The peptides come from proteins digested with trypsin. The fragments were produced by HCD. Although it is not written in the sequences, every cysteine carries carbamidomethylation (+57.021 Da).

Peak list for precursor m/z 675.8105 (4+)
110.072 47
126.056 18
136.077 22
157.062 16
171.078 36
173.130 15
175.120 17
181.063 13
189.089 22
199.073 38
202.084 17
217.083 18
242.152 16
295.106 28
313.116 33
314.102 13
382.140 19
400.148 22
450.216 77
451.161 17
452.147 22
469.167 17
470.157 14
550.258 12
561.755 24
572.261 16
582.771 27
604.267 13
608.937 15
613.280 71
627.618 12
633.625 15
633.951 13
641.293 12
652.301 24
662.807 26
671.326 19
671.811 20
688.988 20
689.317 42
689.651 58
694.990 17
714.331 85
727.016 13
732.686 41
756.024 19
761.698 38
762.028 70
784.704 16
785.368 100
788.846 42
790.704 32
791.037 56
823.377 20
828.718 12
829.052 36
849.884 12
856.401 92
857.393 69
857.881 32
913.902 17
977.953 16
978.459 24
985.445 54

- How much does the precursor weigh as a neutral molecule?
  2699.213 Da, where the mass equals 4 times (m/z − 1.00728).

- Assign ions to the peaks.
  y1 +R	175.120
y4 +GSM	450.216
y5 +Y	613.280
y6 +T	714.331
y7 +A	785.368
y8 +A	856.401
y9 +E	985.445
y10++ +H	561.755
y12++ +TT	662.807
y14++ +HD	788.846
y17++ +LQH	977.953
y17+++	652.301
y18+++ +Q	694.990
y19+++ +L	732.686
y20+++ +S	761.698
y21+++ +S	790.704
y22+++ +N	828.718
b2 +ES	217.083
b2-H2O	199.073
b3-H2O	313.116
b3-NH3	314.102
b4-H2O	400.148
b15-NH3++	849.884
b16-H2O++	913.902
a2	189.089
SN internal	202.084
LQ internal	242.152
imm(H)	110.072
imm(Y)	136.077
y20+++ isotope	762.028
y21+++ isotope	791.037
y17++ isotope	978.459

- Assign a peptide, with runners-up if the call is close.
  ESNSSLQLQHHDTTHEAATYGSMR
Estimated confidence: high, 99%

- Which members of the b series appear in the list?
  b2.

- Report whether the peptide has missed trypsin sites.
  There are none.

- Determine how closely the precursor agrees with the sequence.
  We calculate m/z 675.8071, so the error is +5.0 ppm.